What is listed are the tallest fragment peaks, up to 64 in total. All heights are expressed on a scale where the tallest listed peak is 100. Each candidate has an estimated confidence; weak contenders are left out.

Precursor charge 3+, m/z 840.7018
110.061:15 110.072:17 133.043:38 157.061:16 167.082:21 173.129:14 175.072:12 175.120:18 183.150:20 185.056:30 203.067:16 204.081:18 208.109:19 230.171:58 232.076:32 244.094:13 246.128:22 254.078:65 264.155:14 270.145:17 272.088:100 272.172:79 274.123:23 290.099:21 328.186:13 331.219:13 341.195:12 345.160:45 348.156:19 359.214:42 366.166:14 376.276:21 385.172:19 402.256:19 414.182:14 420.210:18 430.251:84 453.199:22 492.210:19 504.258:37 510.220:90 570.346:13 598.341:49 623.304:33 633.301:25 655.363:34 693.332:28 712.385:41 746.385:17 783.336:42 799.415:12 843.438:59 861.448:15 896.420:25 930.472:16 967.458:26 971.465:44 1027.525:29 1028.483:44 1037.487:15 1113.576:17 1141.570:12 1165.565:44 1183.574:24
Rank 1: [TMT6plex]-EAPAGGSGDGLSS[Phospho]PSPLEYS[Phospho]PR
Conf.: 50%
Alternatives: [TMT6plex]-EAPAGGSGDGLSSPS[Phospho]PLEYS[Phospho]PR (confidence 40%); [TMT6plex]-EAPAGGSGDGLS[Phospho]SPSPLEYS[Phospho]PR (confidence 10%)
Precursor neutral mass: 2519.084 Da
Marked peaks, assuming the first:
175.12 y1
272.17 y2
359.21 b1
430.25 b2
598.34 b4
655.36 b5
712.39 b6
799.42 b7
971.47 b9
1028.48 b10
1141.57 b11
341.20 y3-H3PO4
504.26 y4-H3PO4
633.30 y5-H3PO4
746.39 y6-H3PO4
843.44 y7-H3PO4
930.47 y8-H3PO4
1027.53 y9-H3PO4
331.22 a1
402.26 a2
570.35 a4
1113.58 a11
230.17 whole tag

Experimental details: Sample from Mus musculus. Sample conditions: strain: C57BL/6J; material: pancreatic islets.